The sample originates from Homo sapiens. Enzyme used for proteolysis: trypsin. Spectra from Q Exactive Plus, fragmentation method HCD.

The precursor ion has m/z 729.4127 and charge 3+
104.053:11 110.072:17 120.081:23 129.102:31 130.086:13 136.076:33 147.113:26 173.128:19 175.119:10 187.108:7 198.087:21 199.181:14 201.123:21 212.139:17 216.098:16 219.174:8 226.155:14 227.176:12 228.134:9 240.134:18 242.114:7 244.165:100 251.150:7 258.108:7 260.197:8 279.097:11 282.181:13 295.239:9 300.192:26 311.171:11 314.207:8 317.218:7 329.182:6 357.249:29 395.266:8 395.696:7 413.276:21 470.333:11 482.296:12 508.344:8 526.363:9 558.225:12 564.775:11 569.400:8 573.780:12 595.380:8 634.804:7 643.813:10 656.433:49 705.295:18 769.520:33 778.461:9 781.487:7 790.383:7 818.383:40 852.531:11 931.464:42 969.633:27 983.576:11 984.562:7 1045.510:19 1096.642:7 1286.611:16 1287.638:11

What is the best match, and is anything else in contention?
YDAAHFLINTASLLSVLLPK, probability 99%

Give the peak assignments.
110.072 is imm. H, 120.081 is imm. F, 129.102 is y1-H2O, 130.086 is y1-NH3, 136.076 is imm. Y, 147.113 is y1, 173.128 is int SL-CO, 187.108 is int SV, 198.087 is int NT-H2O, 199.181 is int LI-CO, 201.123 is int SL, 216.098 is int NT, 226.155 is y2-H2O, 227.176 is int LI, 228.134 is int IN, 244.165 is y2, 258.108 is int DAA, 279.097 is b2, 282.181 is int LSV-H2O, 300.192 is int LSV, 311.171 is int INT-H2O, 314.207 is int SLL, 329.182 is int INT, 357.249 is y3, 413.276 is int LLSV, 470.333 is y4, 558.225 is b5, 564.775 is b10-H2O++, 569.400 is y5, 573.780 is b10++, 643.813 is b12-H2O++, 656.433 is y6, 705.295 is b6, 769.520 is y7, 790.383 is a7, 818.383 is b7, 931.464 is b8, 969.633 is y9, 1045.510 is b9, 1286.611 is b12-H2O

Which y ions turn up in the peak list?
y1, y2, y3, y4, y5, y6, y7 and y9.

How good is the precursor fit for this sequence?
Compared with the calculated m/z (729.4122), the error amounts to +0.7 ppm.

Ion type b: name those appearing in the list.
b2, b5, b6, b7, b8, b9 and b10.